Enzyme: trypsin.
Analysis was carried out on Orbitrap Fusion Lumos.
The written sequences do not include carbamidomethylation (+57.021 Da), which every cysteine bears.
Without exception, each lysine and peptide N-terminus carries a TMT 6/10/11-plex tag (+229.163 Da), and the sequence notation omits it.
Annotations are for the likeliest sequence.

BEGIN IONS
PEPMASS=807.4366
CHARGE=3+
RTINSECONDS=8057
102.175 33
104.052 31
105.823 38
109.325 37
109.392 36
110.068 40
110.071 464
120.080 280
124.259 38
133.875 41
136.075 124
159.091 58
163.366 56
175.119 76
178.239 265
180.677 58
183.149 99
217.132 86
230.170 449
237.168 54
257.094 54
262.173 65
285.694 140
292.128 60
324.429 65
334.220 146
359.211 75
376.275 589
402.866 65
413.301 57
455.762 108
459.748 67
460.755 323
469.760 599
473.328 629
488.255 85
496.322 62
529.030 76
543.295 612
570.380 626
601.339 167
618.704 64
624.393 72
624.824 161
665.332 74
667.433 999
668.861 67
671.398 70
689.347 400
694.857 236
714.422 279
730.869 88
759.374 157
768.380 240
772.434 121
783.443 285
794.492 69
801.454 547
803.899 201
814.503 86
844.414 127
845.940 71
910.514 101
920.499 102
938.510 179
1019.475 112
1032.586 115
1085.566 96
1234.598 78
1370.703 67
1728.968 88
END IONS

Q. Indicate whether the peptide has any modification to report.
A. No modification to report.

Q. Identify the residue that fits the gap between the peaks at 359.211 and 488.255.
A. Measured gap 129.044 versus residue mass 129.043: a match to glutamate (E).

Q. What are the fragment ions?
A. 376.275 y1, 473.328 y2, 237.168 y2++, 570.380 y3, 285.694 y3++, 667.433 y4, 334.220 y4++, 814.503 y5, 359.211 b1, 488.255 b2, 601.339 b3, 714.422 b4, 801.454 b5, 938.510 b6, 469.760 b6++, 543.295 b7++, 624.824 b8++, 689.347 b9++, 768.380 b11++, 803.899 b12++, 783.443 b5-H2O, 920.499 b6-H2O, 460.755 b6-H2O++, 730.869 b10-H2O++, 759.374 b11-H2O++, 910.514 a6, 110.071 Imm-H, 120.080 Imm-F, 136.075 Imm-Y, 230.170 cleaved tag

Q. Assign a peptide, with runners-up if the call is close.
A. {"EELLSHFYETGAFPPPK": 0.99}

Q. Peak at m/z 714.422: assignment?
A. m/z 714.422 is b4: the first 4 residues (EELL), charge 1+.